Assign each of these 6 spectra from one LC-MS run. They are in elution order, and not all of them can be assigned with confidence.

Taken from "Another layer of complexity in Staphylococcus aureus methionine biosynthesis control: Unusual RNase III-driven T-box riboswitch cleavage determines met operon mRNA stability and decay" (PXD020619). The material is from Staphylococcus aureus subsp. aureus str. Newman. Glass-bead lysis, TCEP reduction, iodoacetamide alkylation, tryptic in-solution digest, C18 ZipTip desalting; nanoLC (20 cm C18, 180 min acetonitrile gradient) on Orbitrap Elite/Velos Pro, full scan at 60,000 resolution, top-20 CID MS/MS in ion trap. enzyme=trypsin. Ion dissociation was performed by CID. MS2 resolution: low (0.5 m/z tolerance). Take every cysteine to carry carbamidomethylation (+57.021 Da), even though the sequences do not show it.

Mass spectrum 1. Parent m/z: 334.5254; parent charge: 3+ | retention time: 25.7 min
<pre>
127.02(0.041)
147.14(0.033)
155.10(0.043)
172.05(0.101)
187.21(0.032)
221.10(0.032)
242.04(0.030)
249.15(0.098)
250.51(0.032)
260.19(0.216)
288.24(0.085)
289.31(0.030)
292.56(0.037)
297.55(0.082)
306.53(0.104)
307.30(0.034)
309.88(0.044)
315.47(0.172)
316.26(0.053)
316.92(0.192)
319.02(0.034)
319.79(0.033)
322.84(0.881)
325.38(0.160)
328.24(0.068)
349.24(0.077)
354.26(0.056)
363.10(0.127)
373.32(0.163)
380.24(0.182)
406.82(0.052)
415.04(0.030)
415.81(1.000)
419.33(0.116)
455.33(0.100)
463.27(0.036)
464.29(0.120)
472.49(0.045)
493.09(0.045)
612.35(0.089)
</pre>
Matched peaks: y1 +K at 147.14; y2 +L at 260.19; y3 +L at 373.32; y6^2+ +KEE at 380.24; y7^2+ +A at 415.81; b2 +GN at 172.05; b2-NH3 at 155.10; b8-H2O^2+ at 419.33; b6^2+ or y8^3+ at 315.47
Leading candidate: GNAKEELLK (99%)
Mods: none | Share of listed intensity explained: 41% | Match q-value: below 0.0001 | Protein: Universal stress protein family protein (NWMN_1600, A0A0H3K8R0) | Residues whose order the peaks leave open: G1-N2, K4-E6

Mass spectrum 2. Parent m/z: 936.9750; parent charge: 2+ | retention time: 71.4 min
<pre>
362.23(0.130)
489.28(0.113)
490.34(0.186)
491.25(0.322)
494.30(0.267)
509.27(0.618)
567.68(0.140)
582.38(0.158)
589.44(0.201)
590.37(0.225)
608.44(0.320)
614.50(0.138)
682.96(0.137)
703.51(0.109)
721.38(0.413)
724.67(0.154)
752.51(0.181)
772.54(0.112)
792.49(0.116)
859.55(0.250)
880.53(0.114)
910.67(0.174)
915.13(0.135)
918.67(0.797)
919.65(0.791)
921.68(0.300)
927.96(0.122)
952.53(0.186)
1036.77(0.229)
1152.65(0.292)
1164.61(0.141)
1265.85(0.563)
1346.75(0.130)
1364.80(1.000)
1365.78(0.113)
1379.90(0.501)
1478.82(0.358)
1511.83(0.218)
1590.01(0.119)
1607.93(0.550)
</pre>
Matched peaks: y3 +TNK at 362.23; y4 +F at 509.27; y6 +LV at 721.38; y8 +TV at 921.68; y9 +D at 1036.77; y10 +Q at 1164.61; y11 +T at 1265.85; y12 +N at 1379.90; y13 +V at 1478.82; y14 +E at 1607.93; b4 at 494.30; b8 at 952.53; b10 +TV at 1152.65; b12 +LV at 1364.80; b12^2+ at 682.96; b13 +F at 1511.83; y6-H2O at 703.51; y14-H2O at 1590.01; y15-H2O^2+ at 859.55; b5-H2O at 590.37; b12-H2O at 1346.75; y5 or b5 at 608.44; parent-H2O^2+ at 927.96; b12 M+1 at 1365.78
Leading candidate: HQEVNTQDTVLVFTNK (99%)
Mods: none | Share of listed intensity explained: 66% | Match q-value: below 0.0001 | Residues whose order the peaks leave open: H1-Q2, T9-V10, L11-V12, T14-K16

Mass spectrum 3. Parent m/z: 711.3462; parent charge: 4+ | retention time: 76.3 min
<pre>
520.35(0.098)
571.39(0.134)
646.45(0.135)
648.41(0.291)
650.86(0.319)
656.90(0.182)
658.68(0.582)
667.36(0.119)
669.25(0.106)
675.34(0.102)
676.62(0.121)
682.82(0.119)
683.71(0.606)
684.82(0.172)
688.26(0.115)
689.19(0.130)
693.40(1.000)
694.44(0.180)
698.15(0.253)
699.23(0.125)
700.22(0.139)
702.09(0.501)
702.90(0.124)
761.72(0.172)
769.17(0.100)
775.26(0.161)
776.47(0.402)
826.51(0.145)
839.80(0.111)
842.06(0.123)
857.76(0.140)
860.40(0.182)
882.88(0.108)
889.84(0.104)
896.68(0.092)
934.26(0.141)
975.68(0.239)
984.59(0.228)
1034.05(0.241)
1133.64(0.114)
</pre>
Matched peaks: y4 at 520.35; y5 +Q at 648.41; y6 +Q at 776.47; b14^2+ at 826.51; b16^2+ +SQ at 934.26; b17^2+ +T at 984.59; b17^3+ at 656.90; b18^2+ +V at 1034.05; b20^3+ +QQ at 775.26; b6-NH3 at 688.26; b17-H2O^2+ at 975.68
Leading candidate: VGKPYCPNHNIEIESQTVQQMVDR (90%)
Mods: only the fixed ones | Share of listed intensity explained: 27% | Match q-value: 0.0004 | Protein: UvrABC system protein A (uvrA, P63382) | Residues whose order the peaks leave open: V1-E14, S15-Q16, M21-R24

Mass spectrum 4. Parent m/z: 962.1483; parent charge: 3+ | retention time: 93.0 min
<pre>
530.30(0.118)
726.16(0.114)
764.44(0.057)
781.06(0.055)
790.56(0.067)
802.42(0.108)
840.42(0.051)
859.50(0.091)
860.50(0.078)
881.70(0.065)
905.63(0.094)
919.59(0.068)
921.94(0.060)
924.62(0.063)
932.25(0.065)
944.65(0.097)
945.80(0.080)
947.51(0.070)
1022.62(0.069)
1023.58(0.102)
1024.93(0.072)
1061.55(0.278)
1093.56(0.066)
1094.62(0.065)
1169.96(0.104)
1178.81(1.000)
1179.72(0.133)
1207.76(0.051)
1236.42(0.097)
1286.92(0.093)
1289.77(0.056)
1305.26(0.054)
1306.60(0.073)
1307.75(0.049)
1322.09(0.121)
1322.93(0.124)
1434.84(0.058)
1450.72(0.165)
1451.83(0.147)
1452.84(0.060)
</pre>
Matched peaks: y7 at 802.42; y8 +G at 859.50; y9 +Y at 1022.62; y10 +A at 1093.56; y13 +PFL at 1450.72; y13^2+ at 726.16; y20^2+ at 1061.55; y25^2+ at 1322.09; b5 at 530.30; b7 +PH at 764.44; b13 at 1306.60; b14 +K at 1434.84; b18^2+ at 932.25; y14-H2O^2+ at 781.06; b13 M+1 at 1307.75; y13 M+1 at 1451.83
Leading candidate: NQATDPHPTGSSLKPFLAYGPAIENMK (90%)
Mods: none | Share of listed intensity explained: 37% | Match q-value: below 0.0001 | Protein: Penicillin binding protein 2 (pbpB, A0A0H3KCS5) | Residues whose order the peaks leave open: N1-Q2, A3-D5, P6-H7, P8-L13, P15-L17, P21-K27

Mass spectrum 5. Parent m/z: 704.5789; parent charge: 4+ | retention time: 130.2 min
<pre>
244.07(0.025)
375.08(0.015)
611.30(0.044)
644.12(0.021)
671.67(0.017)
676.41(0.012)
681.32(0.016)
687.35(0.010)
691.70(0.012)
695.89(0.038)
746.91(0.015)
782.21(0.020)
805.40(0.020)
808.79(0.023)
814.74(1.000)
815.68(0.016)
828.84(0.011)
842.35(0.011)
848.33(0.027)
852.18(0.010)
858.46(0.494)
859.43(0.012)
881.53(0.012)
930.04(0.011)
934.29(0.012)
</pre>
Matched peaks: y21^3+ at 814.74; y22^3+ +M at 858.46; b2 +DQ at 244.07
Leading candidate: DQMPTEEEQFEAYKEVLEAMGGKR (60%) or anything else (40%)

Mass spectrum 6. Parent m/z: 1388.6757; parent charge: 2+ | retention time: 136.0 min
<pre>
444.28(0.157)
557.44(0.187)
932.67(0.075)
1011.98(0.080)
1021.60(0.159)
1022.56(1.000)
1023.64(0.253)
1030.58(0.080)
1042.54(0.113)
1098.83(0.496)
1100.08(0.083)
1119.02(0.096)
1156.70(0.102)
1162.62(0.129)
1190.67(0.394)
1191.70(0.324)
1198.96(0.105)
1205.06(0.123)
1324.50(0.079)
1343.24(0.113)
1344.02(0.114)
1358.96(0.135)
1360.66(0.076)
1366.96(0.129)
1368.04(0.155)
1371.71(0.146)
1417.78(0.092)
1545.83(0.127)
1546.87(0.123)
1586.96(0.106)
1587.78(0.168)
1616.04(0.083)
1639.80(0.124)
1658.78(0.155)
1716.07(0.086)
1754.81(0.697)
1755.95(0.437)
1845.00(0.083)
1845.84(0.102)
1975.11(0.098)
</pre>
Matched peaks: y4 at 444.28; y5 +L at 557.44; y8 +EMD at 932.67; y12 at 1360.66; y14 +PE at 1586.96; y16 +PA at 1754.81; y20^2+ at 1098.83; b9 at 1022.56; b11 +PA at 1190.67; b14 +PEE at 1545.83; b15 +I at 1658.78; b16 +G at 1716.07; b17 +E at 1845.00; y15-H2O at 1639.80; a11 at 1162.62; b9 M+1 at 1023.64; b11 M+1 at 1191.70; b14 M+1 at 1546.87; y16 M+1 at 1755.95; b17 M+1 at 1845.84
Leading candidate: [Gln->pyro-Glu]-QLLQDLGRDPAPEEIGEEMDLPAEK (90%)
Mods: cyclisation to pyroglutamate on the N-terminus | Share of listed intensity explained: 70% | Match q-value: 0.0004 | Protein: RNA polymerase sigma factor SigA (sigA, P0A0I8) | Residues whose order the peaks leave open: Q1-D5, L6-D9, P10-A11, P12-E13, E18-D20, P22-K25